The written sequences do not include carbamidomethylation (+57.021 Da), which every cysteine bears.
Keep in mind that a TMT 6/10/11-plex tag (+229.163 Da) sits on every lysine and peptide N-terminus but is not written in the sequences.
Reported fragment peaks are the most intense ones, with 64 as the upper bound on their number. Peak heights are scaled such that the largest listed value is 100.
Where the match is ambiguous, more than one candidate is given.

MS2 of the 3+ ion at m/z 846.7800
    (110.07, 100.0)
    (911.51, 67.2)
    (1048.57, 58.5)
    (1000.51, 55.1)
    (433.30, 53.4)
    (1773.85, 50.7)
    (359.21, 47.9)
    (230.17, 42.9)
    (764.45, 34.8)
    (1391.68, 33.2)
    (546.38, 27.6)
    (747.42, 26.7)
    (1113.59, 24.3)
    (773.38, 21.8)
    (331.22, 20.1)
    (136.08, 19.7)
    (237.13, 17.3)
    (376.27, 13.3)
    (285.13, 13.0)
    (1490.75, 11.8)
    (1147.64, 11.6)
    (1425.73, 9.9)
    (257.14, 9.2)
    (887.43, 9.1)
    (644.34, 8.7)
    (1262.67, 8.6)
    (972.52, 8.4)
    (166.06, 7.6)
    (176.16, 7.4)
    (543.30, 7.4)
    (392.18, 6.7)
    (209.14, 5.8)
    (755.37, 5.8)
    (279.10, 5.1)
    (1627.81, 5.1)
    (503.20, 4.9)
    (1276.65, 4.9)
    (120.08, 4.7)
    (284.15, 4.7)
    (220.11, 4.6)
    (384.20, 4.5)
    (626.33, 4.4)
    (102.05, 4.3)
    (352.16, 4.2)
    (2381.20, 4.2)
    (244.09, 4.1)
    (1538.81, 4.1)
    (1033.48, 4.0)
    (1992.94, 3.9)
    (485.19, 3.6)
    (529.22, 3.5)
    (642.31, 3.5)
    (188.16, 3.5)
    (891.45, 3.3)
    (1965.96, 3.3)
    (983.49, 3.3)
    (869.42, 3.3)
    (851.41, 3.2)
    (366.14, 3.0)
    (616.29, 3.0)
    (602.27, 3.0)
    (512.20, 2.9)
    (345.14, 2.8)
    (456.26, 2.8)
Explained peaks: y1+ +K = 376.27; y2+ +G = 433.30; y3+ +I = 546.38; y4+ +W[+31.9898] = 764.45; y5+ +F = 911.51; y6+ +H = 1048.57; y7+ +V = 1147.64; y8+ +D = 1262.67; y9+ +Y = 1425.73; y10+ +L = 1538.81; b1+ +E = 359.21; b2+ +P = 456.26; b3+ +S = 543.30; b4+ +T = 644.34; b5+ +E = 773.38; b6+ +N = 887.43; b7+ +L = 1000.51; b8+ +L = 1113.59; b9+ +Y = 1276.65; b10+ +D = 1391.68; b11+ +V = 1490.75; b12+ +H = 1627.81; b14+ +FW[+31.9898] = 1992.94; y4-NH3+ = 747.42; b4-H2O+ = 626.33; b5-H2O+ = 755.37; b6-H2O+ = 869.42; b7-NH3+ = 983.49; a1+ = 331.22; a7+ = 972.52; int. VH-CO = 209.14; int. VH = 237.13; int. EN = 244.09; int. HF-CO = 257.14; int. YD = 279.10; int. HF = 285.13; int. TEN = 345.14; int. DVH = 352.16; int. FW[+31.9898] = 366.14; int. VHF = 384.20; int. LYD = 392.18; int. HFW[+31.9898] = 503.20; int. PSTEN = 529.22; int. VHFW[+31.9898] = 602.27; int. HFW[+31.9898]I = 616.29; int. PSTENL = 642.31; immonium E = 102.05; immonium H = 110.07; immonium F = 120.08; immonium Y = 136.08; intact tag = 230.17
Peptide matches:
- EPSTENLLYDVHFW[+31.9898]IGK, fairly confident
Modifications: dioxidation on W14 | Molecular formula: C112[13C]8H178N24[15N]2O34 | Cleavages seen: 16 of 16 | From protein: Gelsolin-like domain-containing protein (NEMVEDRAFT_v1g98476, A7RZ88) | Location: 83-99 | Protein's organism: Nematostella vectensis | Residues whose order the peaks leave open: none

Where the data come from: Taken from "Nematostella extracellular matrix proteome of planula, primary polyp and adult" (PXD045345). The material is from Nematostella vectensis. Sample details: material: decellularized mesoglea (extracellular matrix). Enzyme: trypsin. Run on Q Exactive.